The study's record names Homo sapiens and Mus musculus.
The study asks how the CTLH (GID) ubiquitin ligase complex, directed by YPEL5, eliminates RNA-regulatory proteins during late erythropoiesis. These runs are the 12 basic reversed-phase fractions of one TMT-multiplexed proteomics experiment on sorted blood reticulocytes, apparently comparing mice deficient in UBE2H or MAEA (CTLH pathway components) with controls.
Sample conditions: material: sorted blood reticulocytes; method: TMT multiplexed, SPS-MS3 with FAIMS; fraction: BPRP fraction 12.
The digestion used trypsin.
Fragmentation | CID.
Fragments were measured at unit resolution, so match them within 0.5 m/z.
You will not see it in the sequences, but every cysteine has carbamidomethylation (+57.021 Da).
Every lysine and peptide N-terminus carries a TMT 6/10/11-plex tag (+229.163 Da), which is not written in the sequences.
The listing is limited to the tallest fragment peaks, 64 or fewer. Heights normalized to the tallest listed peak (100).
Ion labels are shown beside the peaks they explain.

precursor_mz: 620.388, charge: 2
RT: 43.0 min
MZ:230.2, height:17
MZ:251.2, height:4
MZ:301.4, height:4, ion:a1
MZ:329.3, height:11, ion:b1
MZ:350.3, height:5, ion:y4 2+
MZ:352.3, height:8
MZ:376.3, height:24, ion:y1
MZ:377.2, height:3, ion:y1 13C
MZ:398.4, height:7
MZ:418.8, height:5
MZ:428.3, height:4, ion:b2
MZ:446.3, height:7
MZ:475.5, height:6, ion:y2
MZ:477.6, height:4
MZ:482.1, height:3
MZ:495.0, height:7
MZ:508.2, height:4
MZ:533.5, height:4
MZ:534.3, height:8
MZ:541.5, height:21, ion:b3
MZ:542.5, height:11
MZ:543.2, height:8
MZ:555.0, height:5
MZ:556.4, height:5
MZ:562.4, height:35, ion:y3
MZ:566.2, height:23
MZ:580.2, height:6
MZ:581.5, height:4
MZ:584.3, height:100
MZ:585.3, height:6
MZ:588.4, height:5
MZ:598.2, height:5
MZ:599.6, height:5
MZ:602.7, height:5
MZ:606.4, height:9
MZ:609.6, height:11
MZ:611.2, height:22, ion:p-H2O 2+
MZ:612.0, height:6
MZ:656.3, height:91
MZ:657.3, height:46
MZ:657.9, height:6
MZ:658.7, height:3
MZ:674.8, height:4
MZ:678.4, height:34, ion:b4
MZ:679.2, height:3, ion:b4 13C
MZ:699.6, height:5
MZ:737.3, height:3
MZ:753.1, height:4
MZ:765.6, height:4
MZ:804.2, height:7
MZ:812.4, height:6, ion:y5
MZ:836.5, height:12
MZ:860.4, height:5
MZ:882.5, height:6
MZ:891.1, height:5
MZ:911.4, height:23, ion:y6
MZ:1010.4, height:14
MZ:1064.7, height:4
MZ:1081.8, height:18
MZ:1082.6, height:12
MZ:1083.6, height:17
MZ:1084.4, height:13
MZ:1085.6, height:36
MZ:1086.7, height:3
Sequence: VVLDSVK, carrying a sodium ion in place of a proton (+21.982 Da) at an undetermined site, probable
Measured neutral mass: 1238.761 Da